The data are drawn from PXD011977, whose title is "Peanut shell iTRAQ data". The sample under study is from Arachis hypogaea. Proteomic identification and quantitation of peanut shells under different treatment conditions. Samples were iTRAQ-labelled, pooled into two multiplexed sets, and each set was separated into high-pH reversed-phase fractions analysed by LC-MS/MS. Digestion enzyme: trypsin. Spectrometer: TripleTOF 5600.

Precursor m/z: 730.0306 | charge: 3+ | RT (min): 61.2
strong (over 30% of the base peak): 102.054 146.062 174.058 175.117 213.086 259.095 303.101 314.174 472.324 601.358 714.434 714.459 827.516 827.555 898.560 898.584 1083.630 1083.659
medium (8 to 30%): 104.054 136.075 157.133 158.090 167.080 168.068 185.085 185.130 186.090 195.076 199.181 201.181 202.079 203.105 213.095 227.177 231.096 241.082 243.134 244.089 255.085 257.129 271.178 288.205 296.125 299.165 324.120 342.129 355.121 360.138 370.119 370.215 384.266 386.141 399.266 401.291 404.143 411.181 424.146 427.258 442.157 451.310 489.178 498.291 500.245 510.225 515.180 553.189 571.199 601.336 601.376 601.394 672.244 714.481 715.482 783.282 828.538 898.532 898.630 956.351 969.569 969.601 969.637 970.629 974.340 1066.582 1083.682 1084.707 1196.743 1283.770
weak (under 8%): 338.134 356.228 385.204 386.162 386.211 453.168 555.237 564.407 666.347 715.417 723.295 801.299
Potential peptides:
- [Acetyl]-METEEENSLNAALIEAILR (almost certain, 99%)
Monoisotopic mass: 2187.0729 Da
Matched intensity: 39%
Cleavages seen: 14 of 18
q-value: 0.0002
Ions assigned: y1 (175.117), y2 (288.205), y3 (401.291), y4 (472.324), y5 (601.358), y6 (714.459), y8 (898.560), y9 (969.601), y10 (1083.659), y11 (1196.743), y12 (1283.770), b1 (174.058), b2 (303.101), b3 (404.143), y1-NH3 (158.090), y2-NH3 (271.178), y3-NH3 (384.266), b3-H2O (386.141), b4-H2O (515.180), b8-H2O (974.340), a1 (146.062), int ETE-H2O (342.129), int ETE (360.138), int ALIE (427.258), immonium E (102.054), immonium M (104.054)